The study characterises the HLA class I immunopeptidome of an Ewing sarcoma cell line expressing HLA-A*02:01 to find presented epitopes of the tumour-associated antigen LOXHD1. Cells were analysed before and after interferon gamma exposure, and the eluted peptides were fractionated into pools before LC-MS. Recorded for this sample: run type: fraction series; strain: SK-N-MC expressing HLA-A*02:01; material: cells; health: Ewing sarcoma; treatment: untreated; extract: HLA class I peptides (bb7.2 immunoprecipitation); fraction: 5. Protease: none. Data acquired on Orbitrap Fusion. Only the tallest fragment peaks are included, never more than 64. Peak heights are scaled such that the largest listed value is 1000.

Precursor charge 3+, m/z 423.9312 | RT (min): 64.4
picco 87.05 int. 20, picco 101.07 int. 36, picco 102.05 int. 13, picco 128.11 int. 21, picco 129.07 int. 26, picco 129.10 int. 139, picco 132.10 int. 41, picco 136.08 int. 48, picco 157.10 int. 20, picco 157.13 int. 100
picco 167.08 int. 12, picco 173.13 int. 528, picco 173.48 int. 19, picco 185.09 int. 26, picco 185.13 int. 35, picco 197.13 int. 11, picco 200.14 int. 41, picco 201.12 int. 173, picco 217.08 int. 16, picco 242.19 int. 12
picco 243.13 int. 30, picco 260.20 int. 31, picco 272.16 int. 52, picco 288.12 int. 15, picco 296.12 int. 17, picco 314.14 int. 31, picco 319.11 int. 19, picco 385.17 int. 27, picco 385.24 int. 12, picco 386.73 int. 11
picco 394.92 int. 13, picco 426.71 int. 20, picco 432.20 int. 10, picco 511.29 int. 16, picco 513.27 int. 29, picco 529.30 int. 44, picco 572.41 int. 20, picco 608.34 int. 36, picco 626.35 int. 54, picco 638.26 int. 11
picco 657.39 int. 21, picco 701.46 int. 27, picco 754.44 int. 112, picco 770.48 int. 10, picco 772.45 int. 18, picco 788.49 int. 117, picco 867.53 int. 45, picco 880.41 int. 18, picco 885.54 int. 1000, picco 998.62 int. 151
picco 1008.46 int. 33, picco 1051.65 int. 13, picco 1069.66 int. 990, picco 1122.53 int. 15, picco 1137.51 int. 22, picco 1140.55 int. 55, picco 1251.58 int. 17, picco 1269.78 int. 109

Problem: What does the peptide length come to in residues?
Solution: 12 residues long.

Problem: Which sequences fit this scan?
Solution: SLALPSEAKLKL
Probability correct: 0.99
Competing matches: none

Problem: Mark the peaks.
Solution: 132.10 -> y1; 260.20 -> y2; 572.41 -> y5; 701.46 -> y6; 788.49 -> y7; 885.54 -> y8; 998.62 -> y9; 1069.66 -> y10; 394.92 -> y11+++; 201.12 -> b2; 272.16 -> b3; 385.24 -> b4; 242.19 -> y2-H2O; 770.48 -> y7-H2O; 867.53 -> y8-H2O; 1051.65 -> y10-H2O; 173.13 -> a2; 1269.78 -> prec; 157.10 -> internal-PS-CO; 157.13 -> internal-LA-CO; 167.08 -> internal-PS-H2O; 185.09 -> internal-PS; 185.13 -> internal-LA; 200.14 -> internal-AK; 217.08 -> internal-SE; 288.12 -> internal-SEA; 296.12 -> internal-PSE-H2O; 314.14 -> internal-PSE; 385.17 -> internal-PSEA; 513.27 -> internal-PSEAK; 626.35 -> internal-PSEAKL; 102.05 -> imm. E